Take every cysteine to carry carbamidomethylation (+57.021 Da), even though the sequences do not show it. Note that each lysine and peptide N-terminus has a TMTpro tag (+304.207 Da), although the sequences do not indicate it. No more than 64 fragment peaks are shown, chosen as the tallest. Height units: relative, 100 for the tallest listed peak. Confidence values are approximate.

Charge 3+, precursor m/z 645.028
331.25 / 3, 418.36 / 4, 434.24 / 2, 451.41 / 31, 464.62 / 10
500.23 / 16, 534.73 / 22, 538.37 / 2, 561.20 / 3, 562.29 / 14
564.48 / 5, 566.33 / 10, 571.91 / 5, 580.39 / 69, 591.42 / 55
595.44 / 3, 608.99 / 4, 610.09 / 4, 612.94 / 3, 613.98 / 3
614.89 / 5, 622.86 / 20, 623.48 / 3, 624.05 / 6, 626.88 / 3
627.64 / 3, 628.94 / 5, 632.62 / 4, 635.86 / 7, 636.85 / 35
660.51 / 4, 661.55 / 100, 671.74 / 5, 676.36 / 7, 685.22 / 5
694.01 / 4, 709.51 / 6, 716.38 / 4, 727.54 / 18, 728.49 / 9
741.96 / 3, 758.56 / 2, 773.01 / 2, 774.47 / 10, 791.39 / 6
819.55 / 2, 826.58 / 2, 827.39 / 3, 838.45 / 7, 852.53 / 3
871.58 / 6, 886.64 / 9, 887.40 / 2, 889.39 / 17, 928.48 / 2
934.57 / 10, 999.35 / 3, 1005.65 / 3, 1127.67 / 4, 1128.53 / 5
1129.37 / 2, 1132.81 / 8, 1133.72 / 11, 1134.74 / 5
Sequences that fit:
1. LEEDHACIPIK - almost certain, 99%
PTMs: only the fixed ones; Formula: C73[13C]14H143N17[15N]4O25S; Source protein: Elongation factor 2 (Eef2, P58252); Protein's organism: Mus musculus; Termini: one end was not made by the enzyme
Explained peaks: 331.25 is y3++ | 418.36 is b1 | 434.24 is y1-NH3 | 451.41 is y1 | 464.62 is b5++ | 500.23 is b6++ | 564.48 is y2 | 580.39 is b7++ | 636.85 is b8++ | 661.55 is y3 | 676.36 is b3 | 694.01 is y9++ | 741.96 is b10++ | 758.56 is y10++ | 774.47 is y4 | 791.39 is b4 | 928.48 is b5 | 934.57 is y5 | 1005.65 is y6

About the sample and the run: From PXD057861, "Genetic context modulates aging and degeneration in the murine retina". Sample: Mus musculus. Sample conditions: material: retina; mixed conditions: nine mouse strains at 4, 12 and 18 months, both sexes, plus pooled carrier channel. Digestion enzyme: trypsin. Mass spectrometer: Orbitrap Eclipse. Fragmentation method: CID. Fragment tolerance: 0.5 m/z.